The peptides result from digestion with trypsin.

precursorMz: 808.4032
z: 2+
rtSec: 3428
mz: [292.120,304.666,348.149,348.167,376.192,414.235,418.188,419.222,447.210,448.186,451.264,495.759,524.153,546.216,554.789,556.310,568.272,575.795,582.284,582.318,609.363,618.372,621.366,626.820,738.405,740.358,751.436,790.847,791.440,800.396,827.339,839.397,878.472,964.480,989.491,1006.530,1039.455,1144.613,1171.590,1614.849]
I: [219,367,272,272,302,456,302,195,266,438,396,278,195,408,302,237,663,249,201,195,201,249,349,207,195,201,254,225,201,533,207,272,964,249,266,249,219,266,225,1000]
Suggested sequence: AFEVYQEQIGYLR
Match probability: 90%
Formula: C75H110N18O22
Mass error: -7.6 ppm
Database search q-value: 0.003
Residues the ladder does not order: A1-E3, V4-Y5, E7-Q8, I9-G10, Y11-R13
Matched peaks: 451.264 y3 | 621.366 y5 | 878.472 y7 | 1006.530 y8 | 348.149 b3 | 989.491 y8-NH3